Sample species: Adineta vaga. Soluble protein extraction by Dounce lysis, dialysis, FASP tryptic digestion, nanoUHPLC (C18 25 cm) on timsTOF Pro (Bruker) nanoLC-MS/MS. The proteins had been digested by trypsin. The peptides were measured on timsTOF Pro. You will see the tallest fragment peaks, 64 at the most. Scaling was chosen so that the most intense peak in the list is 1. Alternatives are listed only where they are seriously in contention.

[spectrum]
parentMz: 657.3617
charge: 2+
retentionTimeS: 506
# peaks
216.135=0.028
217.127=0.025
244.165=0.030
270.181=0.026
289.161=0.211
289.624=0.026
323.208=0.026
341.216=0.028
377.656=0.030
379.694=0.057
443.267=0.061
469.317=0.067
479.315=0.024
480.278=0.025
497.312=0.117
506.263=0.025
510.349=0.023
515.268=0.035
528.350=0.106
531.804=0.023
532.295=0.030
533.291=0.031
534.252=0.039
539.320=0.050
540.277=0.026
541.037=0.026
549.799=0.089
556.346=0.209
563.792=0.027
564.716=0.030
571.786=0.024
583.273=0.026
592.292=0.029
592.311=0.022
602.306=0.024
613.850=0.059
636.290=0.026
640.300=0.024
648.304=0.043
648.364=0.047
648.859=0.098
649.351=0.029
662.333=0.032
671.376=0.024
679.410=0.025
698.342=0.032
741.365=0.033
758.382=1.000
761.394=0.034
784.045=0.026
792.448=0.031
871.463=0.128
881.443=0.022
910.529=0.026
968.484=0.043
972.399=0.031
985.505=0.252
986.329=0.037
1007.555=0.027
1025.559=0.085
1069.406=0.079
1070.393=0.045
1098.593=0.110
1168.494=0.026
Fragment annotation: 216.135 [b2] | 289.161 [y2] | 341.216 [int. LNI] | 379.694 [y6^2] | 443.267 [b4] | 469.317 [int. KLNI] | 528.350 [a5] | 539.320 [b5-17] | 549.799 [y9^2] | 556.346 [b5] | 613.850 [y10^2] | 648.364 [precursor-18^2] | 758.382 [y6] | 871.463 [y7] | 910.529 [b8] | 968.484 [y8-17] | 985.505 [y8] | 1007.555 [b9-18] | 1025.559 [b9] | 1098.593 [y9]
Best candidate: SKLNIPEKDNR [99%]
Modifications: none; Calculated mass: 1312.7099 Da; Error: -0.8 ppm; Bonds covered: 7 of 10; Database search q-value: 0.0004; Precursor neutral mass: 1312.709 Da